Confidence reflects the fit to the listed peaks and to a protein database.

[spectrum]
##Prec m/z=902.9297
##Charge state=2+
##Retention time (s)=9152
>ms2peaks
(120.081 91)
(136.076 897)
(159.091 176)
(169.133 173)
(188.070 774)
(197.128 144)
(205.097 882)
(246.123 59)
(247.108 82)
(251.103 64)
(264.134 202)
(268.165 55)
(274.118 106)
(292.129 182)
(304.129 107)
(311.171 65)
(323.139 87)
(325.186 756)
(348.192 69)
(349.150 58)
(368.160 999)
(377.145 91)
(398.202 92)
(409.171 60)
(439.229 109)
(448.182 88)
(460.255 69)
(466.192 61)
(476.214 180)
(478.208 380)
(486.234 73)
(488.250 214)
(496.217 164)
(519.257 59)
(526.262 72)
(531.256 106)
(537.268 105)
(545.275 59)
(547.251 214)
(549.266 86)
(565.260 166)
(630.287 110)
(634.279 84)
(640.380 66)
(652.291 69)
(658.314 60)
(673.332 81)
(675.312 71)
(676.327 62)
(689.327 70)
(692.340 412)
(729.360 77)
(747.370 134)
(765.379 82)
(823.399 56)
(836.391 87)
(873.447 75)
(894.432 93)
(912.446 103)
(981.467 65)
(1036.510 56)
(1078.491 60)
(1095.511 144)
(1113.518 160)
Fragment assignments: 120.08 -> imm. F; 136.08 -> imm. Y; 159.09 -> imm. W; 169.13 -> internal-PV-CO; 197.13 -> internal-PV; 205.10 -> y1; 251.10 -> internal-SY; 264.13 -> internal-QY-CO; 292.13 -> internal-QY; 304.13 -> b3-H2O; 311.17 -> internal-NPV; 325.19 -> internal-PVQ; 348.19 -> internal-SLF; 349.15 -> internal-FSN; 368.16 -> y2; 398.20 -> internal-SNPV; 409.17 -> b4; 439.23 -> internal-NPVQ; 448.18 -> b5-H2O; 466.19 -> b5; 478.21 -> y3-H2O; 488.25 -> internal-PVQY; 496.22 -> y3; 537.27 -> a6; 547.25 -> b6-H2O; 565.26 -> b6; 634.28 -> b7-H2O; 652.29 -> b7; 675.31 -> y5-NH3; 692.34 -> y5; 747.37 -> b8-H2O; 765.38 -> b8; 912.45 -> b9; 981.47 -> b10-H2O; 1095.51 -> b11-H2O; 1113.52 -> b11
Top hit: ASYSGVSLFSNPVQYW
Confidence in the match: 99%
Alternatives: none in contention
Elemental formula: C85H117N19O25; Theoretical neutral mass: 1803.8468 Da; Precursor error: -1.1 ppm; Matched intensity: 73%; Bonds covered: 10 of 15; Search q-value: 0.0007; Protein: Decorin (DCN, P07585); Position in protein: 322-337; Protein's organism: Homo sapiens; Measured neutral mass: 1803.845 Da; Termini: one end was not made by the enzyme; Order taken from the database: A1-S4, S10-N11, P12-V13

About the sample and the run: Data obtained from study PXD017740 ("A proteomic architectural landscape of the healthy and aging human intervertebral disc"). organism=Homo sapiens. Sample details: material: intervertebral disc; extract: 4M guanidine hydrochloride extract, tryptic peptides; fraction: high pH reversed-phase fraction 2. The enzyme used for digestion was trypsin. The measurements used Orbitrap Fusion Lumos as the mass spectrometer and HCD for fragmentation.